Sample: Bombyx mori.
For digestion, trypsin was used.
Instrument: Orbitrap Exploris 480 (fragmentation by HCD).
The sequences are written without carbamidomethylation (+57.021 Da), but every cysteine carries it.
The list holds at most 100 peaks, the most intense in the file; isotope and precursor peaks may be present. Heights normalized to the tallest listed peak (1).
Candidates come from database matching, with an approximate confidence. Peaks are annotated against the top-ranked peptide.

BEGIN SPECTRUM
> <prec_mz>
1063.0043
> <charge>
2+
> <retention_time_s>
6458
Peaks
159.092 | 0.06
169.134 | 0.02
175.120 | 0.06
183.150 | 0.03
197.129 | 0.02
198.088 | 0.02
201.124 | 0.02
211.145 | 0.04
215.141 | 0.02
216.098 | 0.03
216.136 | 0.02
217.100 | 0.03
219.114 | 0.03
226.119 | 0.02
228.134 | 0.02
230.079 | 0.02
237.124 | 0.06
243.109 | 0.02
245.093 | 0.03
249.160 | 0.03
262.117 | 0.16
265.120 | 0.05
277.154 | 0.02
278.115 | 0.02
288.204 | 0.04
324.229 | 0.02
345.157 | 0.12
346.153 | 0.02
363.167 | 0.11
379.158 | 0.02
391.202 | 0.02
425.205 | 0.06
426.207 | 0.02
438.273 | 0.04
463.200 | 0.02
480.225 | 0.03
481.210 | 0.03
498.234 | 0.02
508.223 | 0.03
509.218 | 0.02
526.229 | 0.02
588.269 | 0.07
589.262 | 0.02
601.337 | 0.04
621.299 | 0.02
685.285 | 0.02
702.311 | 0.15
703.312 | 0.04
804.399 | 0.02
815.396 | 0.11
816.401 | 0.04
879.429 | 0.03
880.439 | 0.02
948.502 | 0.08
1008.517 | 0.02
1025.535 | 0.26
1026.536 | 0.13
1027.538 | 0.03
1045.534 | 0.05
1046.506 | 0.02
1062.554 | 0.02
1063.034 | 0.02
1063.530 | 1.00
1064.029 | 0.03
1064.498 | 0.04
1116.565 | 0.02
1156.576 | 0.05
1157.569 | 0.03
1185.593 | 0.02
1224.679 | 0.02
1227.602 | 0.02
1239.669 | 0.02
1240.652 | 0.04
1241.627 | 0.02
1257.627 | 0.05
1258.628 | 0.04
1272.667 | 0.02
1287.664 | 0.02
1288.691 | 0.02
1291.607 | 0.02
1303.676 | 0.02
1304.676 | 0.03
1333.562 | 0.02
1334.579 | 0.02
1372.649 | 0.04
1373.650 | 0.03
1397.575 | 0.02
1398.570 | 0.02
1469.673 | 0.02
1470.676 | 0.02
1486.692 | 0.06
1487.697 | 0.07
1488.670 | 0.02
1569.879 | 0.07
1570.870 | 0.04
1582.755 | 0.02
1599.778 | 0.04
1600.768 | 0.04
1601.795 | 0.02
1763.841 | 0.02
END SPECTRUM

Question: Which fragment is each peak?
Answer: 1025.535 is y8, 262.117 is b2, 702.311 is y5, 1026.536 is y8 13C, 345.157 is b3-H2O, 363.167 is b3, 815.396 is y6, 1487.697 is y12 13C, 588.269 is y4, 1486.692 is y12, 237.124 is int(TY-CO), 425.205 is y3, 1156.576 is y9, 1257.627 is y10, 265.120 is int(TY), 703.312 is y5 13C, 816.401 is y6 13C, 211.145 is int(PI), 438.273 is int(PIIN), 1258.628 is y10 13C, 1372.649 is y11, 1600.768 is y13 13C, 601.337 is int(PIINY), 1599.778 is y13, 183.150 is int(PI-CO), 508.223 is b4-H2O, 245.093 is b2-NH3, 216.098 is int(NT), 1373.650 is y11 13C, 249.160 is int(YL-CO), 1027.538 is y8 13C2, 228.134 is int(LN), 498.234 is a4, 198.088 is int(NT-H2O), 278.115 is int(NY), 391.202 is int(YLN), 230.079 is int(ND), 324.229 is int(PII), 277.154 is int(YL), 526.229 is b4, 1470.676 is y12-NH3 13C, 685.285 is y5-NH3, 621.299 is b5-H2O, 1582.755 is y13-NH3, 1469.673 is y12-NH3, 426.207 is y3 13C

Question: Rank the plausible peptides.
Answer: FNTYLNDTMPIINYYDK
Assignment confidence: firm

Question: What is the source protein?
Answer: UMP-CMP kinase (732890, Q1HQ94), residues 163 to 179.

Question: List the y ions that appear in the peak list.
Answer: y3, y4, y5, y6, y8, y9, y10, y11, y12 and y13.